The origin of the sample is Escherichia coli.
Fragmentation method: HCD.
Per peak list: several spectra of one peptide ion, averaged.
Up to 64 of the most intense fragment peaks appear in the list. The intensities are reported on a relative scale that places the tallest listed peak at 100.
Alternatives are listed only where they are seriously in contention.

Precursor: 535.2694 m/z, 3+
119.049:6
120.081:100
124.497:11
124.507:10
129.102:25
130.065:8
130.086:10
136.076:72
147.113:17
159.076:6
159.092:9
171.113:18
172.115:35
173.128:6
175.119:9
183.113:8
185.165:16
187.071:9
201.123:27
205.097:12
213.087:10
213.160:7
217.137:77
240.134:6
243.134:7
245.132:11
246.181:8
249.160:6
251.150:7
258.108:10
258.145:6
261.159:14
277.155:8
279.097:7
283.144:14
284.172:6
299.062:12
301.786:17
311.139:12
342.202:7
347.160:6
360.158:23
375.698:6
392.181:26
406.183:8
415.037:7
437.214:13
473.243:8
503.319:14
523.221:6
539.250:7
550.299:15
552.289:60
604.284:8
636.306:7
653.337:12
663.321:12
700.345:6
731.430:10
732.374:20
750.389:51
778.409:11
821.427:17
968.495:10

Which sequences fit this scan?
- MIDLYFAPTPNGHK, 99%

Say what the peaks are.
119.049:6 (unassigned)
120.081:100 (immonium F)
124.497:11 (unassigned)
124.507:10 (unassigned)
129.102:25 (y1-H2O)
130.065:8 (unassigned)
130.086:10 (y1-NH3)
136.076:72 (immonium Y)
147.113:17 (y1)
159.076:6 (unassigned)
159.092:9 (unassigned)
171.113:18 (unassigned)
172.115:35 (unassigned)
173.128:6 (unassigned)
175.119:9 (unassigned)
183.113:8 (unassigned)
185.165:16 (unassigned)
187.071:9 (unassigned)
201.123:27 (unassigned)
205.097:12 (unassigned)
213.087:10 (unassigned)
213.160:7 (unassigned)
217.137:77 (a2)
240.134:6 (unassigned)
243.134:7 (unassigned)
245.132:11 (b2)
246.181:8 (unassigned)
249.160:6 (internal LY-CO)
251.150:7 (unassigned)
258.108:10 (unassigned)
258.145:6 (unassigned)
261.159:14 (unassigned)
277.155:8 (internal LY)
279.097:7 (unassigned)
283.144:14 (internal YF-CO)
284.172:6 (y2)
299.062:12 (unassigned)
301.786:17 (unassigned)
311.139:12 (internal YF)
342.202:7 (internal IDL)
347.160:6 (unassigned)
360.158:23 (b3)
375.698:6 (y7^2+)
392.181:26 (internal DLY)
406.183:8 (internal PNGH)
415.037:7 (unassigned)
437.214:13 (unassigned)
473.243:8 (b4)
503.319:14 (unassigned)
523.221:6 (unassigned)
539.250:7 (internal DLYF)
550.299:15 (unassigned)
552.289:60 (y5)
604.284:8 (internal PTPNGH)
636.306:7 (b5)
653.337:12 (y6)
663.321:12 (unassigned)
700.345:6 (unassigned)
731.430:10 (unassigned)
732.374:20 (y7-H2O)
750.389:51 (y7)
778.409:11 (unassigned)
821.427:17 (y8)
968.495:10 (y9)